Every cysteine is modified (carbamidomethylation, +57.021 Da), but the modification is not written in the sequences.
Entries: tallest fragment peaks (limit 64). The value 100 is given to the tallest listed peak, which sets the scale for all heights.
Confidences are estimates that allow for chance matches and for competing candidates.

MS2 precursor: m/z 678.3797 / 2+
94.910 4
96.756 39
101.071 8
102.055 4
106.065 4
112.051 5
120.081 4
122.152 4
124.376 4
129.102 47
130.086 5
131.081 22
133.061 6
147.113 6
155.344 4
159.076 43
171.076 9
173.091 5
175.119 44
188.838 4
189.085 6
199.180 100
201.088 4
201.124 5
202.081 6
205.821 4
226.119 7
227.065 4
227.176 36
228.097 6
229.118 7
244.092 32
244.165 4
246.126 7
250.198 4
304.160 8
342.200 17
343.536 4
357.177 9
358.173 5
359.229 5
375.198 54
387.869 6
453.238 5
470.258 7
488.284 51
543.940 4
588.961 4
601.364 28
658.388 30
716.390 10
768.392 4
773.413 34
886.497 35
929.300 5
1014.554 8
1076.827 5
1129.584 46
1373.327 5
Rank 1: LIDQIDGIIAER [very high]
PTMs: none | Error: -0.6 ppm | Intensity explained: 65% | Bond coverage: 10 of 11 | Source protein: BRO1 domain-containing protein (TRIADDRAFT_38299, B3S8N5)
Ions assigned:
- y1, 175.12
- y2, 304.16
- y3, 375.20
- y4, 488.28
- y5, 601.36
- y6, 658.39
- y7, 773.41
- y8, 886.50
- y9, 1014.55
- y10, 1129.58
- b2, 227.18
- b3, 342.20
- b4, 470.26
- y3-NH3, 358.17
- b4-NH3, 453.24
- a2, 199.18
- internal AE-CO, 173.09
- internal AE, 201.09
- internal ID-CO, 201.12
- internal ID, 229.12
- internal DQ, 244.09
- internal IDQ, 357.18
- imm Q, 101.07
- imm E, 102.06

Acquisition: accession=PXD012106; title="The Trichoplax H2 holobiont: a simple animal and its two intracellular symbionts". The sample material stems from Trichoplax sp. H2. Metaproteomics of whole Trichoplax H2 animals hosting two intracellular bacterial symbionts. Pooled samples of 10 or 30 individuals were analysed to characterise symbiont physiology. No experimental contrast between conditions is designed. Recorded for this sample: material: whole animals. Cleaved with trypsin. The instrument in this experiment was Q Exactive; ions were fragmented by HCD.